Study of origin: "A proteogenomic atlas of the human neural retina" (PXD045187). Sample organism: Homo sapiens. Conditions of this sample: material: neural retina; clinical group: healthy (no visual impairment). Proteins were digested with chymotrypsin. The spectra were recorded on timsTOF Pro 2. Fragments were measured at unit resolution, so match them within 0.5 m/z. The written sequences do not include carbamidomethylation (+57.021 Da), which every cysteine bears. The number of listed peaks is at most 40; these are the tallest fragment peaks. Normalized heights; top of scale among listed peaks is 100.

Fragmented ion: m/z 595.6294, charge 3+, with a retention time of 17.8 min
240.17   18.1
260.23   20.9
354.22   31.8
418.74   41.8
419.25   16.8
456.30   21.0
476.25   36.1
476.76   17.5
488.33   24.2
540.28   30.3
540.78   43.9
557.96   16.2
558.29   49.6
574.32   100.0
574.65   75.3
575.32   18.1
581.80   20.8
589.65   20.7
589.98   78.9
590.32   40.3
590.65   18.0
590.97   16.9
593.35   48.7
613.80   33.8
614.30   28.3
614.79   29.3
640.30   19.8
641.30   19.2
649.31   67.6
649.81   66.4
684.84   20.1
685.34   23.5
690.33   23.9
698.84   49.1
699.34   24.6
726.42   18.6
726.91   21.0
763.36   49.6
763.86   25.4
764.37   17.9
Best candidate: RWLHNEDQM(ox)AVEKL
Probability: 99%
Runners-up: n/a
PTMs: oxidation on M9
Monoisotopic mass: 1783.8676 Da
Mass error: -0.7 ppm
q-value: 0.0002
Species: Homo sapiens
Order taken from the database: R1-L3, N5-E6, Q8-M9, K13-L14
What each peak is:
| m/z | ion |
|---|---|
| 260.23 | y2 |
| 418.74 | b6++ |
| 456.30 | b3 |
| 476.25 | b7++ |
| 488.33 | y4 |
| 589.98 | parent-H2O+++ |
| 593.35 | b4 |
| 613.80 | b9++ |
| 640.30 | b10-H2O++ |
| 649.31 | b10++ |
| 698.84 | b11++ |
| 763.36 | b12++ |